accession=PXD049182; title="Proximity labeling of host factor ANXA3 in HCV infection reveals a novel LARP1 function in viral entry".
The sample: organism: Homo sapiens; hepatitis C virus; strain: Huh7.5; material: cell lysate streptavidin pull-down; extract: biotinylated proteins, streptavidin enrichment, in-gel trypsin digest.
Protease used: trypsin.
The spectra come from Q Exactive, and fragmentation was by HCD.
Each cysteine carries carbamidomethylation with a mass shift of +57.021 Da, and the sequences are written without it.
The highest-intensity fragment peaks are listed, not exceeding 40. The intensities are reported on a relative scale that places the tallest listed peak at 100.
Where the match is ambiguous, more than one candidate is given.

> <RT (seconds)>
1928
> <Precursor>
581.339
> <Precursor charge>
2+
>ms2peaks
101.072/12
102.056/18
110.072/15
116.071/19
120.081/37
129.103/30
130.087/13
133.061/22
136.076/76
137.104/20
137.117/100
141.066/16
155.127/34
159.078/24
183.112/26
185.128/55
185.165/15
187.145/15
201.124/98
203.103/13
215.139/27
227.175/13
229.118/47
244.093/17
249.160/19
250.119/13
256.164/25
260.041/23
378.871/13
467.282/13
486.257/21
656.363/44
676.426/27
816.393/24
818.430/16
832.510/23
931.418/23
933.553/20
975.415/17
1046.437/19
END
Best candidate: DLTGVQNLR(+10)K(+8) - unlikely
Neutral mass: 1160.663 Da
Identified fragments: 101.072 [immonium Q] | 137.117 [y1-H2O] | 155.127 [y1] | 201.124 [a2] | 229.118 [b2] | 467.282 [y8++] | 486.257 [b5] | 676.426 [y5] | 832.510 [y7] | 933.553 [y8]